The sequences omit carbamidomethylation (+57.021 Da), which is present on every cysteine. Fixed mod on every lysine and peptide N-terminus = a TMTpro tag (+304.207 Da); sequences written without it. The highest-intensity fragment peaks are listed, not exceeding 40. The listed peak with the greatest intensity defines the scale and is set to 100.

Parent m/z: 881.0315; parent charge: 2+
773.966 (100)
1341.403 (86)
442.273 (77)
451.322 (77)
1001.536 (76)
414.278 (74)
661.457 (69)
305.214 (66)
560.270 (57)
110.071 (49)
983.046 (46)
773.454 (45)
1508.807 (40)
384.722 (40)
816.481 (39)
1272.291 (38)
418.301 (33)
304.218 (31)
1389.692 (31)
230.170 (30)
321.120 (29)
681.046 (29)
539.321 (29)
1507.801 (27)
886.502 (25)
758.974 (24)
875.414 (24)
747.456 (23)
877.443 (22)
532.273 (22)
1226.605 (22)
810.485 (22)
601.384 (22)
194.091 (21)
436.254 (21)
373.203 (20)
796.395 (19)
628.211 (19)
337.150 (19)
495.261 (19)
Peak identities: y(1)+ at 451.322 | y(3)+ at 661.457 | b(1)+ at 442.273 | b(2)+ at 539.321 | b(6)+ at 1001.536 | a(1)+ at 414.278 | internal PDIYA at 560.270 | imm. H at 110.071 | whole tag at 305.214
Candidate: HPDIYAVPIK - 0.98
PTMs: only the fixed ones; Chemical formula: C71[13C]14H135N15[15N]4O20; Intensity explained: 37%; Bond coverage: 5 of 9; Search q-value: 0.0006; Protein: Tight junction protein 2 (TJP2, Q9UDY2); Position in protein: 1114-1123

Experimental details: The material is from Homo sapiens. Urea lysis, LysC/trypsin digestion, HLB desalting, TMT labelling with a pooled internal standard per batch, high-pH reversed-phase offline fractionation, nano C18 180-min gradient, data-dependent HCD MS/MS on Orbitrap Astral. Cleaved with trypsin. Mass spectrometer: Orbitrap Astral. Fragmentation method: HCD.